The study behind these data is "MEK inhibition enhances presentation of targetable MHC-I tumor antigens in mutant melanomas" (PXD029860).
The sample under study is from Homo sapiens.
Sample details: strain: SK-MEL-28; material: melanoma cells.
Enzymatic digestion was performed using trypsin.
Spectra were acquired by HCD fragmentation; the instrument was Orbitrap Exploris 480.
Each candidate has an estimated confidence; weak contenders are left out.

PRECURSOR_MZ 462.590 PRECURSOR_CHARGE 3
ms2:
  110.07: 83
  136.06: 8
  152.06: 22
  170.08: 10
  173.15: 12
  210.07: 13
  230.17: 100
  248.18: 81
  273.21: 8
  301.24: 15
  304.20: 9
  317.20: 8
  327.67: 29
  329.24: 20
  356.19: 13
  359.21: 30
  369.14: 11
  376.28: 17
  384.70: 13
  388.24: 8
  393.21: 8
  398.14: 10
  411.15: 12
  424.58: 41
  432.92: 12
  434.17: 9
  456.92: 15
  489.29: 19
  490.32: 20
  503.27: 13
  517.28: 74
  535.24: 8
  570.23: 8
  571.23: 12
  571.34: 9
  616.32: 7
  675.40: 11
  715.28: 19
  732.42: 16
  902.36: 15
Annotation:
y1 +K[TMT6plex]: 376.28
y2 +N: 490.32
y4 +GQ: 675.40
y5 +G: 732.42
b2 +[TMT6plex]-AS: 388.24
b3 +E: 517.28
b4++ +H: 327.67
b5++ +G: 356.19
b6++ +G: 384.70
a1: 273.21
a3: 489.29
parent-NH3+++: 456.92
immonium H: 110.07
whole tag: 230.17
Candidates, best first:
1) [TMT6plex]-ASEHGGQNK[TMT6plex], 98%
Mods: a TMT 6/10/11-plex tag on the N-terminus and a TMT 6/10/11-plex tag on K9 | Formula: C52[13C]8H98N16[15N]2O19 | Monoisotopic mass: 1384.7465 Da | Intensity explained: 50% | Cleavages seen: 7 of 8 | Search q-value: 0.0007 | Organism: Homo sapiens | Cleavage: one end was not made by the enzyme